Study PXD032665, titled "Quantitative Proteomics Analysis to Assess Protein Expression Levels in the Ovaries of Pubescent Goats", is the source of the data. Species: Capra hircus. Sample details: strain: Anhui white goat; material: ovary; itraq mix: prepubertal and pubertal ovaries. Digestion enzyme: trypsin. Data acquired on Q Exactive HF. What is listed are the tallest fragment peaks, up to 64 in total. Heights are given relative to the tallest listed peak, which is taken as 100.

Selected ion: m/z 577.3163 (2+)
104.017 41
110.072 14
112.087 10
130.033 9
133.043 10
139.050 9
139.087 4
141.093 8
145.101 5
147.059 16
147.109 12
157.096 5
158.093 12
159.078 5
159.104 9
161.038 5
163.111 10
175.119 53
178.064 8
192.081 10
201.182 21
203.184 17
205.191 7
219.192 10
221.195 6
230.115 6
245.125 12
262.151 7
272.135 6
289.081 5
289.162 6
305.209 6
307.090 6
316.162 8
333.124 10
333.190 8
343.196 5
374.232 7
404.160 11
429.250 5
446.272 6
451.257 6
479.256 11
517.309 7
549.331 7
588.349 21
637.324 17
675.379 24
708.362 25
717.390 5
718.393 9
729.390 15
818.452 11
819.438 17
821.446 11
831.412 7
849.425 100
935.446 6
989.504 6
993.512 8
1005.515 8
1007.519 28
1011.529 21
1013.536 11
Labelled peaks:
175.119	y1
262.151	y2
333.190	y3
446.272	y4
517.309	y5
588.349	y6
675.379	y7
479.256	b1
637.324	b3
708.362	b4
821.446	b5
158.093	y1-17
245.125	y2-17
316.162	y3-17
429.250	y4-17
451.257	a1
230.115	internal-SAA
343.196	internal-SAAL
112.087	imm. R-17
Putative peptide: (itraq8)-C(pam)SAALASR (90%)
Theoretical neutral mass: 1152.6228 Da | Precursor error: -4.1 ppm | Intensity explained: 31% | Bond coverage: 7 of 7 | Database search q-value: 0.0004 | Species: Capra hircus | Precursor neutral mass: 1152.618 Da